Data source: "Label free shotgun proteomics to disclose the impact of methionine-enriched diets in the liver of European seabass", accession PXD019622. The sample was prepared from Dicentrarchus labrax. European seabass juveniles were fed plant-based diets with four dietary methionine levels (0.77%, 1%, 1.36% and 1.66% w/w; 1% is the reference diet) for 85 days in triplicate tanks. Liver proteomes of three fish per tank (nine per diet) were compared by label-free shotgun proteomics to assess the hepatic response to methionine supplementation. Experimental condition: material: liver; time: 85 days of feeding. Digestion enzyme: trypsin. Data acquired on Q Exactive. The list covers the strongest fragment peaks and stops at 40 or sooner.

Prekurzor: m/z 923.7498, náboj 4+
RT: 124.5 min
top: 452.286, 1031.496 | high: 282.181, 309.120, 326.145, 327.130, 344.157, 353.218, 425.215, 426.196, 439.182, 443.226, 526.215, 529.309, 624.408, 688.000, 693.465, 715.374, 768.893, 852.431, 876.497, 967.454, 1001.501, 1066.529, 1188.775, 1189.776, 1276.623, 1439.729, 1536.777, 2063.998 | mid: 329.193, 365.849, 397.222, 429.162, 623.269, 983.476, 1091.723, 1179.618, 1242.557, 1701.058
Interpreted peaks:
y5: 529.309
y7: 715.374
y8: 852.431
y9: 967.454
y10: 1066.529
y11: 1179.618
y13: 1439.729
y14: 1536.777
y14 2+: 768.893
y19 2+: 1031.496
y19 3+: 688.000
b3: 344.157
b4: 443.226
b3-H2O: 326.145
b3-NH3: 327.130
b4-H2O: 425.215
b4-NH3: 426.196
b9-H2O: 876.497
PLA internal: 282.181
PLAA internal: 353.218
PDES internal: 429.162
PPDE internal: 439.182
PLAAV internal: 452.286
PPDES internal: 526.215
PPDESP internal: 623.269
Peptide: QSQVPLAAVIKPLATLPPDESPPYLVDHGESGPIR
Estimated confidence: fairly high, 90%
PTMs: none
Elemental formula: C167H267N43O51
Theoretical neutral mass: 3690.9621 Da
Error: +2.2 ppm
Matched intensity: 70%
Backbone bonds with an ion: 11 of 34
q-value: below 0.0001
From protein: Protein transport protein Sec24C (sec24c, A0A8C4IK23)
Position in protein: 574-608
Order not fixed by the main ion series: Q1-Q3, P5-L16, P17-S21, P23-Y24, G29-E30, S31-R35